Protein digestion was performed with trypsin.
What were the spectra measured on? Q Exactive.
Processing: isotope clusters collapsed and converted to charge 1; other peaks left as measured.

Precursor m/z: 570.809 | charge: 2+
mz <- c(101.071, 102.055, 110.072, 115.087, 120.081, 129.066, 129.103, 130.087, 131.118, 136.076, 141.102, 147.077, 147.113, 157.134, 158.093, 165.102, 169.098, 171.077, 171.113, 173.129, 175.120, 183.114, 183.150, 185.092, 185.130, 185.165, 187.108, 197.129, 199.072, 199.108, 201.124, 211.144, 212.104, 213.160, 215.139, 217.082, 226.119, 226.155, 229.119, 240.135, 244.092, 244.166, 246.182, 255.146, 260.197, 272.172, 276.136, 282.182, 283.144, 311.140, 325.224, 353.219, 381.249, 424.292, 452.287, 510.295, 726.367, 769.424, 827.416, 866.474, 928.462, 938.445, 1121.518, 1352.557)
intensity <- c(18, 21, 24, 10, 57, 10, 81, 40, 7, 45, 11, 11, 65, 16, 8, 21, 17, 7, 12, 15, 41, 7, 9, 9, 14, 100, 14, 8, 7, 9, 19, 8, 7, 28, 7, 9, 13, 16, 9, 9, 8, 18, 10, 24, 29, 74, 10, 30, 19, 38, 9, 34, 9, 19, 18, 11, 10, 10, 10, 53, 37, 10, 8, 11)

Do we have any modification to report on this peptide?
No modification to report.

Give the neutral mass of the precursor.
1139.603 Da, which is the difference m/z − 1.00728 multiplied by 2.

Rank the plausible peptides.
LVTTSETYVK
Est. probability: 99%
Lower-ranked matches: n/a

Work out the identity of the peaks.
y1 147.113
y2 246.182
y4 510.295
y6 726.367
y7 827.416
y8 928.462
b2 213.160
y1-H2O 129.103
y1-NH3 130.087
a2 185.165
imm. E 102.055
imm. Y 136.076

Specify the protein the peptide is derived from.
Unconventional myosin-Vb (MYO5B, Q9ULV0), residues 381 to 390.

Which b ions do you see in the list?
b2.

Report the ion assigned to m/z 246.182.
Peak m/z 246.182 -> y2: the last 2 residues (VK), charge 1+.

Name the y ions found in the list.
y1, y2, y4, y6, y7 and y8.